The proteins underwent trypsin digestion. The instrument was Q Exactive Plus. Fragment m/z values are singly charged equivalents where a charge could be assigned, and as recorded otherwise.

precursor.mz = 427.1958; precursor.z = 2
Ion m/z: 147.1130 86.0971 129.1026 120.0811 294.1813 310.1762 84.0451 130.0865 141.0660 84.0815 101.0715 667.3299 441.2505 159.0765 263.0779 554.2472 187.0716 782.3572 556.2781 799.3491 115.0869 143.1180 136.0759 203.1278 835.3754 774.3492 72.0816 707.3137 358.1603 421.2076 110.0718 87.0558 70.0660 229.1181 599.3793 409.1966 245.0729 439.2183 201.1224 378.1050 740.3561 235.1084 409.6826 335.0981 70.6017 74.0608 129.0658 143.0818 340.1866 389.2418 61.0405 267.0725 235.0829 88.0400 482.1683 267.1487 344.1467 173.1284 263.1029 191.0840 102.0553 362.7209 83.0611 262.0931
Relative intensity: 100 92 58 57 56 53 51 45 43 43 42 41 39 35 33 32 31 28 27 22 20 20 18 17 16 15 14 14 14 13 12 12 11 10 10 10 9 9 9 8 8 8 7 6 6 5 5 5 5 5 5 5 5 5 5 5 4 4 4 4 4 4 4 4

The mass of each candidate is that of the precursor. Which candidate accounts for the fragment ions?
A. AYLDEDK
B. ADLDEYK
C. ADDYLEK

ADLDEYK (B). The matched b and y ions number 3 for A, 7 for B and 5 for C.

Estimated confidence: 90%
Labelled peaks:
147.1130  y1+
310.1762  y2+
439.2183  y3+
554.2472  y4+
667.3299  y5+
782.3572  y6+
187.0716  b2+
129.1026  y1-H2O+
130.0865  y1-NH3+
421.2076  y3-H2O+
159.0765  a2+
344.1467  DLD internal
358.1603  LDE internal
84.0451  imm(E-H2O)
84.0815  imm(K-NH3)
86.0971  imm(L/I)
88.0400  imm(D)
102.0553  imm(E)
136.0759  imm(Y)